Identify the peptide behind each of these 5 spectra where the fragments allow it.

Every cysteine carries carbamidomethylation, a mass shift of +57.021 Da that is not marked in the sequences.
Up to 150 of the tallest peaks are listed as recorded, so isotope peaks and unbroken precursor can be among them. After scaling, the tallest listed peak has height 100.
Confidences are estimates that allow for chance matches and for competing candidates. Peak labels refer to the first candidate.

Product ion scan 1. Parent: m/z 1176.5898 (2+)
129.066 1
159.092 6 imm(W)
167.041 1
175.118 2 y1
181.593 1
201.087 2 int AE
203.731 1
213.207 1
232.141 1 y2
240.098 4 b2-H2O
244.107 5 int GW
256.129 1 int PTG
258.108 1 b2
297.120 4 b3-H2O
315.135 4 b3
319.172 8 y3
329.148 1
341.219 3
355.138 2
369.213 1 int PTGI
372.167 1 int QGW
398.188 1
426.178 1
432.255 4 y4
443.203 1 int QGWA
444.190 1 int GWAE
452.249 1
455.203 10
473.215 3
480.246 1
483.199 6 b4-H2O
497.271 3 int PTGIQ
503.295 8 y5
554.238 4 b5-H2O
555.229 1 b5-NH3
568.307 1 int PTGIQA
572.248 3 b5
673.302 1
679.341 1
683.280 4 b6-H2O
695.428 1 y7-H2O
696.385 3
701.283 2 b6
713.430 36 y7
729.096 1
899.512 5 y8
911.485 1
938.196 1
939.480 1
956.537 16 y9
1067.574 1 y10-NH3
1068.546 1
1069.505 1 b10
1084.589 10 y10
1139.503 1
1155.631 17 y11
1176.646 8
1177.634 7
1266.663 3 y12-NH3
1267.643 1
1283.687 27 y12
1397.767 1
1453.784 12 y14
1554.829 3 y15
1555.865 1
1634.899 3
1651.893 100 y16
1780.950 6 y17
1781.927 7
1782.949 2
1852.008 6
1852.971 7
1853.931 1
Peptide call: EQGWAEPTGIQAQGWPIALSGR (high)

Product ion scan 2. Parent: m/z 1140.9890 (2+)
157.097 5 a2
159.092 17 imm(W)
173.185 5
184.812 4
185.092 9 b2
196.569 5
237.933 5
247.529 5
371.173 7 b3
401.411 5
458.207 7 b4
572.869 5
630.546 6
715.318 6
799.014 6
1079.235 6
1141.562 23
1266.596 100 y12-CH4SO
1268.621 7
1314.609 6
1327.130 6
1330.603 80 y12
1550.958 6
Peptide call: SPWSNTYDPPLEDGSM[Oxidation]PSER (low)

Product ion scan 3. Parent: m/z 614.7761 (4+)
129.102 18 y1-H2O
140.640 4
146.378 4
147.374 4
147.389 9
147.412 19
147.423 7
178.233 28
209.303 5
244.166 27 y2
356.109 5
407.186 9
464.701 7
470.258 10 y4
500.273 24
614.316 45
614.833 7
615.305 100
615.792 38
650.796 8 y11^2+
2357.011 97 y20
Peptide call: VPEKVEDDDEADEEEEKPEPK (low)

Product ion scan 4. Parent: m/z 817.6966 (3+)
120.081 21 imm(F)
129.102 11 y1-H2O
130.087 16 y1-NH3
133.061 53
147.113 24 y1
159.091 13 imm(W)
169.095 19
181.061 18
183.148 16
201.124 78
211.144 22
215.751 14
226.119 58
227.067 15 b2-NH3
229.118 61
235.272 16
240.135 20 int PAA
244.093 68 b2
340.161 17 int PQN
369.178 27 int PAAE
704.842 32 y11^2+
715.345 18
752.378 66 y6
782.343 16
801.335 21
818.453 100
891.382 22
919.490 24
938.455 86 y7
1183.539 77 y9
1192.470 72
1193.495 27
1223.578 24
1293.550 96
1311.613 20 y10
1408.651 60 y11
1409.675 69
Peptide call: DQPAAEGSSEAPQNMWSEEFIK (fairly high)

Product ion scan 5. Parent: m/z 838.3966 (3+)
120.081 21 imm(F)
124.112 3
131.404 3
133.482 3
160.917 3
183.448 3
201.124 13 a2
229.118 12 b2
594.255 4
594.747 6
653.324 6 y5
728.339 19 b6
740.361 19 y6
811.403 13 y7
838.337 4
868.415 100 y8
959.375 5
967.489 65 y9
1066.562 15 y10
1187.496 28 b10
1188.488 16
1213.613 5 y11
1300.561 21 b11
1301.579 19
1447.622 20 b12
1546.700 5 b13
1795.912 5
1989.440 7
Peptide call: DIAYHQPSCDLFVVGASSEVYR (fairly high)

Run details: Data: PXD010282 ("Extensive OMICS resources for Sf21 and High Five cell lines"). The study covers Spodoptera frugiperda and Trichoplusia ni. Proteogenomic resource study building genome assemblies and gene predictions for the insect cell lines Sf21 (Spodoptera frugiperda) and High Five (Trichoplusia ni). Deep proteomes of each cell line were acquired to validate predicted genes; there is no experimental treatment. The digest was prepared with trypsin. Multiply charged fragments may be listed at their singly charged m/z, since the data were charge-deconvoluted.